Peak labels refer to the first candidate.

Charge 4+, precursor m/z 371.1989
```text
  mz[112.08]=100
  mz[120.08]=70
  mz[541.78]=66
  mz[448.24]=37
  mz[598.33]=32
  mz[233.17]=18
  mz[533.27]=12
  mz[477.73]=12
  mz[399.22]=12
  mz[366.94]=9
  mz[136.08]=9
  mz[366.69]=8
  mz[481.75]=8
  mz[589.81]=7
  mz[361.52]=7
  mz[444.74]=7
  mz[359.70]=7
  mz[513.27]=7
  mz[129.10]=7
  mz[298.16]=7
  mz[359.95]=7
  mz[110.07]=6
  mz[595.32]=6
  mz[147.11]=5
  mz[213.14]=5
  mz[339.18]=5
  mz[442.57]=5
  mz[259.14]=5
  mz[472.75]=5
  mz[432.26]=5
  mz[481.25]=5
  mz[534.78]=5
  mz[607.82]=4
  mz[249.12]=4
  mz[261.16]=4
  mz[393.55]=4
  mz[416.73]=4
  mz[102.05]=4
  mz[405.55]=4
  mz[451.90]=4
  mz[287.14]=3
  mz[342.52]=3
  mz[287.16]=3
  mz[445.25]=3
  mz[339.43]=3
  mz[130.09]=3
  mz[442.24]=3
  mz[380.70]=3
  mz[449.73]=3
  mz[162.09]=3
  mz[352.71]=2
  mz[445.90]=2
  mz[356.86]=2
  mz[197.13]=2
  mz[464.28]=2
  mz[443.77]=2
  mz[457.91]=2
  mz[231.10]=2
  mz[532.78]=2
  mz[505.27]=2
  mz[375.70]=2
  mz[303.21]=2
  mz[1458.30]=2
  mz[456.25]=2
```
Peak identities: 147.11 (y1 +K), 303.21 (y2 +R), 432.26 (y3 +E), 595.32 (y4 +Y), 298.16 (y4++), 366.69 (y5++ +H), 444.74 (y6++ +R), 513.27 (y7++ +H), 342.52 (y7+++), 541.78 (y8++ +G), 361.52 (y8+++), 598.33 (y9++ +L), 399.22 (y9+++), 448.24 (y10+++ +F), 287.14 (b2 +[+42.0106]-PF), 375.70 (b6++), 445.90 (b10+++), 129.10 (y1-H2O), 130.09 (y1-NH3), 532.78 (y8-H2O++), 533.27 (y8-NH3++), 589.81 (y9-NH3++), 112.08 (a1), 259.14 (a2), 366.94 (precursor-NH3++++), 233.17 (FL-CO internal), 261.16 (FL internal), 102.05 (E immonium), 110.07 (H immonium), 120.08 (F immonium), 136.08 (Y immonium)
Suggested sequence: [+42.0106]-PFLGHRHYERK
Estimated confidence: almost certain, 99%
PTMs: acetylation on the N-terminus | Elemental formula: C68H100N22O16 | Precursor mass error: -1.5 ppm | Source protein: LIM and senescent cell antigen-like-containing domain protein 1 (LIMS1, P48059) | Position in protein: 225-235 | Organism: Homo sapiens | Precursor neutral mass: 1480.766 Da

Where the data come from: Organism of origin: Homo sapiens. Enzyme: trypsin. Fragment ions were generated by HCD.